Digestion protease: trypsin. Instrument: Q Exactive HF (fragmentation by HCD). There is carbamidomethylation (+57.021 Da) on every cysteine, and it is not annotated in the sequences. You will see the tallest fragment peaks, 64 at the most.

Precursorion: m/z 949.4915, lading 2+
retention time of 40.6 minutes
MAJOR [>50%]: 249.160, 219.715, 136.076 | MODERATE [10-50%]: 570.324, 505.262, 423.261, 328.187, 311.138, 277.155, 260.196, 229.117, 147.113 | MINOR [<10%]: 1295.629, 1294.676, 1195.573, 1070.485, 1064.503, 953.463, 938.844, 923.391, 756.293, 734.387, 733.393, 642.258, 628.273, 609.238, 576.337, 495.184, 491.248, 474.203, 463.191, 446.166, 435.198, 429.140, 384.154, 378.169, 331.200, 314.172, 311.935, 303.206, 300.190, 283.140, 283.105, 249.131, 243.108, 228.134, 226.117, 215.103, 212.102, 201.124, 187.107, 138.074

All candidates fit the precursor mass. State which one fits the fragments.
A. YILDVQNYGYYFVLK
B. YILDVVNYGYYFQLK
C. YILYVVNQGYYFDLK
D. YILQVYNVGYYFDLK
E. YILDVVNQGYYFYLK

Choose E, YILDVVNQGYYFYLK. Tally of matched b and y ions: 4 for A, 5 for B, 3 for C, 3 for D and 9 for E.

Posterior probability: 99%
Identified fragments:
136.08: imm. Y
147.11: y1
187.11: internal-DV-CO
201.12: internal-LD-CO
215.10: internal-DV
229.12: internal-LD
243.11: internal-NQ
249.16: a2
260.20: y2
277.16: b2
311.14: internal-YF
314.17: internal-DVV
328.19: internal-LDV
384.15: internal-GYY
423.26: y3
463.19: internal-NQGY
474.20: internal-YYF
505.26: b4
570.32: y4
733.39: y5
953.46: y7
1064.50: y8-NH3
1195.57: y9